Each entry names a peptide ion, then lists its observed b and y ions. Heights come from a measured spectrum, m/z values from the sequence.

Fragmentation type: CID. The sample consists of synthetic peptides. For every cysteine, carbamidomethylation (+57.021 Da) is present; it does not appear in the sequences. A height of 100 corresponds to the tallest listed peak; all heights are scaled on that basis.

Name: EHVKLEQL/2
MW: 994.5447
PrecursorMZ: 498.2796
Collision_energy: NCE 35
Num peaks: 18
247.640 2 b4(2+)
260.160 10 y2
267.109 10 b2
304.182 2 b5(2+)
365.229 3 y6(2+)
366.177 7 b3
368.703 28 b6(2+)
389.203 14 y3
432.732 100 b7(2+)
433.758 70 y7(2+)
494.272 1 b4
502.287 1 y4
607.356 7 b5
630.382 19 y5
729.451 16 y6
736.399 11 b6
864.457 8 b7
866.509 7 y7

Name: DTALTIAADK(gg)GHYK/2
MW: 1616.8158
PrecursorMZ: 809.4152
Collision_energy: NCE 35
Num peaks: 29
288.119 6 b3
310.176 11 y2
401.203 8 b4
447.235 6 y3
466.733 15 y7(2+)
502.251 17 b5
504.257 15 y4
558.793 3 y9(2+)
609.317 23 y10(2+)
615.335 9 b6
654.831 1 b12(2+)
665.859 17 y11(2+)
686.372 12 b7
701.378 16 y12(2+)
736.362 4 b13(2+)
746.394 74 y5
751.902 33 y13(2+)
757.409 7 b8
861.421 35 y6
872.436 7 b9
932.458 62 y7
1003.496 100 y8
1114.574 5 b10
1116.580 40 y9
1171.595 2 b11
1217.627 38 y10
1308.654 14 b12
1330.711 1 y11
1471.718 4 b13

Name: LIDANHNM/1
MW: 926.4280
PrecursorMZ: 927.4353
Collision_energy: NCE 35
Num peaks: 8
401.160 15 y3
413.239 2 b4
515.203 15 y4
527.282 2 b5
586.240 19 y5
664.341 73 b6
701.267 36 y6
778.384 100 b7

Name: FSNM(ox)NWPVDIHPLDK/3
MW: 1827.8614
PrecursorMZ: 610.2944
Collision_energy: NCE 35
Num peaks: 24
235.108 7 b2
262.140 5 y2
349.151 3 b3
361.713 21 y6(2+)
375.224 4 y3
419.227 12 y7(2+)
468.761 3 y8(2+)
472.277 37 y4
496.186 7 b4
517.287 100 y9(2+)
667.349 13 y11(2+)
679.303 14 b11(2+)
722.420 11 y6
740.866 14 y12(2+)
784.372 1 b13(2+)
796.308 26 b6
797.888 35 y13(2+)
837.446 48 y7
841.885 26 b14(2+)
936.515 13 y8
992.429 2 b8
1033.568 25 y9
1107.456 7 b9
1220.541 2 b10

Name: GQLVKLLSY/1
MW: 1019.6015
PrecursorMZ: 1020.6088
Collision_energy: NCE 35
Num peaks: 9
299.171 5 b3
398.240 11 b4
526.335 4 b5
623.376 17 y5
639.419 45 b6
722.445 7 y6
752.503 100 b7
835.529 4 y7
839.535 75 b8

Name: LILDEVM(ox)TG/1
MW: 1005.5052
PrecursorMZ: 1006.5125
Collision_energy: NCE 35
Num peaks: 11
324.122 5 y3
423.191 14 y4
455.286 11 b4
552.233 10 y5
584.329 30 b5
667.260 17 y6
683.397 100 b6
780.344 41 y7
830.433 94 b7
893.428 2 y8
931.480 86 b8

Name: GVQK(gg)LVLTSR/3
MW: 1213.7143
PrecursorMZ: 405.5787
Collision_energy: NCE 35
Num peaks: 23
157.097 7 b2
175.119 4 y1
182.103 1 y3(2+)
238.645 16 y4(2+)
262.151 12 y2
264.150 1 b4(2+)
285.156 4 b3
288.179 5 y5(2+)
320.692 15 b5(2+)
344.721 2 y6(2+)
363.199 60 y3
370.227 100 b6(2+)
426.769 52 b7(2+)
465.790 6 y7(2+)
476.283 99 y4
477.293 34 b8(2+)
520.809 17 b9(2+)
527.294 4 b4
529.819 37 y8(2+)
575.351 37 y5
579.354 3 y9(2+)
640.378 16 b5
739.446 13 b6